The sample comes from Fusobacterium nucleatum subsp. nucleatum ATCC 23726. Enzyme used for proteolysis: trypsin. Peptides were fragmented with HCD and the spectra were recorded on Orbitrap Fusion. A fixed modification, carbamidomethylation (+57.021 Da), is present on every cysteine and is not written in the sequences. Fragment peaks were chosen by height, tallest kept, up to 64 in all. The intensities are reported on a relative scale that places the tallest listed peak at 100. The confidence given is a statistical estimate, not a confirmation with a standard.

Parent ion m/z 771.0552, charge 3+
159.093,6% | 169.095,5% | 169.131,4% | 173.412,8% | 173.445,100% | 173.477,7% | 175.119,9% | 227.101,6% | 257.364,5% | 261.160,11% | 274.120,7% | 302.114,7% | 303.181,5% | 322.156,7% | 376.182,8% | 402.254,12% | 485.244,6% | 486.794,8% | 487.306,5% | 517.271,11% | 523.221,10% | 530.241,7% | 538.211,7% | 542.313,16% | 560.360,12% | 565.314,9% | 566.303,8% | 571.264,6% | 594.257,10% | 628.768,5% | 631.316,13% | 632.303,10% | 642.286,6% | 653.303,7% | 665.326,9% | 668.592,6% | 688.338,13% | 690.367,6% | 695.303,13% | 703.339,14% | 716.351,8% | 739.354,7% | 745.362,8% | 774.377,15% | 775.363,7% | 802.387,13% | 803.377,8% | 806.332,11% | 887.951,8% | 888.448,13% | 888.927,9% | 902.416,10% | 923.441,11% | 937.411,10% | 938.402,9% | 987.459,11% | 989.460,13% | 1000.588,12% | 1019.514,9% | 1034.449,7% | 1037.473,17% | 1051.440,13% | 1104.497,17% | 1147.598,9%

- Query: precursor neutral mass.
  Take the m/z, subtract 1.00728, multiply what remains by 3, and you get 2310.144 Da.

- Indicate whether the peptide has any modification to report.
  Yes: oxidation on M10 and oxidation on M17.

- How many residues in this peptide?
  A total of 20 residues.

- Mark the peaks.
  261.160 -> y2 | 376.182 -> y3 | 523.221 -> y4 | 594.257 -> y5 | 695.303 -> y6 | 937.411 -> y8 | 1051.440 -> y9 | 560.360 -> b5 | 1000.588 -> b9 | 1147.598 -> b10 | 806.332 -> y7-NH3 | 987.459 -> y9-CH4SO | 565.314 -> b10-H2O^2

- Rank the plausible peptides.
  {"KFGVKPETIM[Oxidation]INNQTAM[Oxidation]DNK": 0.99}

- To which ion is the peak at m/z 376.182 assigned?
  The ion at m/z 376.182 is y3, corresponding to the last 3 residues (DNK), charge 1+.

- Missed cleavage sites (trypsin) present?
  Total missed: 1 (after K1).

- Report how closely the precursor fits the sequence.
  Error in ppm: +3.9 (calculated m/z 771.0522).